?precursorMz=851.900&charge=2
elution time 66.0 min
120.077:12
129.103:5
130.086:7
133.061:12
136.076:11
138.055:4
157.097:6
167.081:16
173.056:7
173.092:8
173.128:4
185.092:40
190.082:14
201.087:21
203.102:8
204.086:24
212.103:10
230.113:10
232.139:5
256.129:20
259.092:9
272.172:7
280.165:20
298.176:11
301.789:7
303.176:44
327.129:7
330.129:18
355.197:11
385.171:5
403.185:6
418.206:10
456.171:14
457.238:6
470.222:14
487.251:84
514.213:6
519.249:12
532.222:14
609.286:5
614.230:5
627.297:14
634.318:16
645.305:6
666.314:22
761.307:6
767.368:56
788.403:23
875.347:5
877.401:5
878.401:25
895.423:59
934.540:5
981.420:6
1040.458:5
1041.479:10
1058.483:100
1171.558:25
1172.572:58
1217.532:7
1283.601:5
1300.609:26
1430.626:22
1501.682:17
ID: TTAEELYQTFTDAGR (prob. 99%)
Modifications: none | Theoretical neutral mass: 1701.7846 Da | Backbone bonds with an ion: 11 of 14 | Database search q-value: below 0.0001 | Protein's organism: Sordaria macrospora
Fragment ions:
120.077:12 ?
129.103:5 ?
130.086:7 ?
133.061:12 ?
136.076:11 immonium Y
138.055:4 ?
157.097:6 ?
167.081:16 ?
173.056:7 ?
173.092:8 internal TA
173.128:4 ?
185.092:40 b2-H2O
190.082:14 ?
201.087:21 internal AE
203.102:8 b2
204.086:24 ?
212.103:10 ?
230.113:10 ?
232.139:5 y2
256.129:20 b3-H2O
259.092:9 internal EE
272.172:7 ?
280.165:20 ?
298.176:11 ?
301.789:7 ?
303.176:44 y3
327.129:7 ?
330.129:18 internal AEE
355.197:11 ?
385.171:5 b4-H2O
403.185:6 b4
418.206:10 y4
456.171:14 ?
457.238:6 ?
470.222:14 ?
487.251:84 ?
514.213:6 b5-H2O
519.249:12 y5
532.222:14 b5
609.286:5 ?
614.230:5 ?
627.297:14 b6-H2O
634.318:16 ?
645.305:6 b6
666.314:22 y6
761.307:6 ?
767.368:56 y7
788.403:23 ?
875.347:5 ?
877.401:5 y8-H2O
878.401:25 y8-NH3
895.423:59 y8
934.540:5 ?
981.420:6 ?
1040.458:5 ?
1041.479:10 ?
1058.483:100 y9
1171.558:25 y10
1172.572:58 ?
1217.532:7 ?
1283.601:5 ?
1300.609:26 y11
1430.626:22 ?
1501.682:17 ?
Looks chimeric with: AASINPNDESAFPSLGN, 2+, precursor 852.40. Ions: y1 133.061, y2 190.082, b3 230.113, b5 457.238, y5 487.251, y6 634.318, b12 1217.532

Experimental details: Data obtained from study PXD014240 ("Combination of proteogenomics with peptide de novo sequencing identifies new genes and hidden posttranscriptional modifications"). The sample comes from Sordaria macrospora. Experimental condition: strain: R19027 (wild type); genotype: wild type; genome: PRJNA391581; material: mycelium; time: 7 days; medium: BMM liquid medium; method: trypsin digestion, pH 8. For digestion, trypsin was used.